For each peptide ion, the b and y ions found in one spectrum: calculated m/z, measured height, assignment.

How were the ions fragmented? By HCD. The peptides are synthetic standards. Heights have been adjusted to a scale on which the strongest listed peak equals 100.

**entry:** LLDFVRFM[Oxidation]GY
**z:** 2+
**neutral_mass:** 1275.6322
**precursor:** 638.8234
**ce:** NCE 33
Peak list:
1163.5554 ... 19 y9
1095.5656 ... 2 b9
1050.4713 ... 100 y8
1038.5441 ... 5 b8
935.4444 ... 28 y7
891.5087 ... 2 b7
788.3760 ... 19 y6
744.4403 ... 6 b6
689.3076 ... 18 y5
588.3392 ... 1 b5
582.2813 ... 1 y9 2+
533.2064 ... 2 y4
525.7393 ... 1 y8 2+
489.2708 ... 2 b4
468.2258 ... 1 y7 2+
386.1380 ... 2 y3
342.2024 ... 22 b3
239.1026 ... 7 y2
227.1754 ... 26 b2
182.0812 ... 5 y1
$$$$

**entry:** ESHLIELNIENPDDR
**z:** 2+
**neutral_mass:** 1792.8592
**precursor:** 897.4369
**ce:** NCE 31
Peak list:
1440.7329 ... 29 y12
1327.6488 ... 76 y11
1292.6481 ... 3 b11
1214.5648 ... 79 y10
1178.6052 ... 3 b10
1085.5222 ... 44 y9
1049.5626 ... 5 b9
972.4381 ... 41 y8
936.4785 ... 6 b8
858.3952 ... 15 y7
822.4356 ... 10 b7
789.3995 ... 9 y13 2+
745.3111 ... 20 y6
709.3515 ... 20 b6
616.2686 ... 26 y5
580.3090 ... 28 b5
502.2256 ... 22 y4
467.2249 ... 73 b4
405.1729 ... 2 y3
354.1408 ... 100 b3
290.1459 ... 48 y2
175.1190 ... 35 y1
$$$$

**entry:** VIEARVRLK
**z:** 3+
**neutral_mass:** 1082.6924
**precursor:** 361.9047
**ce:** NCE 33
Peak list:
742.5046 ... 1 y6
569.3406 ... 1 b5
515.3664 ... 6 y4
492.8193 ... 100 y8 2+
436.2773 ... 60 y7 2+
416.2980 ... 2 y3
371.7560 ... 42 y6 2+
336.2374 ... 1 y5 2+
260.1969 ... 1 y2
213.1598 ... 2 b2
147.1128 ... 4 y1
$$$$

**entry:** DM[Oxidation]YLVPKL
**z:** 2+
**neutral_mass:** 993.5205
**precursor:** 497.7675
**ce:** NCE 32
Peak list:
732.4655 ... 15 y6
638.2854 ... 2 b5
569.4021 ... 7 y5
539.2170 ... 10 b4
456.3181 ... 18 y4
426.1329 ... 36 b3
357.2496 ... 100 y3
263.0696 ... 50 b2
260.1969 ... 19 y2
132.1019 ... 3 y1
$$$$

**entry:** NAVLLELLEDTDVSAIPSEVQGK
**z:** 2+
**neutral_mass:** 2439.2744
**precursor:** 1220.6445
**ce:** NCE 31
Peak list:
1800.9226 ... 3 y17
1687.8385 ... 5 y16
1574.7544 ... 6 y15
1445.7118 ... 6 y14
1425.7472 ... 5 b13
1330.6849 ... 4 y13
1326.6787 ... 4 b12
1229.6372 ... 3 y12
1211.6519 ... 6 b11
1114.6102 ... 5 y11
1110.6041 ... 3 b10
1015.5419 ... 12 y10
995.5771 ... 4 b9
928.5098 ... 6 y9
866.5346 ... 7 b8
857.4727 ... 11 y8
753.4505 ... 14 b7
744.3887 ... 100 y7
640.3665 ... 14 b6
560.3038 ... 3 y5
511.3239 ... 5 b5
431.2613 ... 6 y4
398.2398 ... 10 b4
332.1928 ... 10 y3
285.1557 ... 12 b3
204.1343 ... 4 y2
147.1128 ... 2 y1
$$$$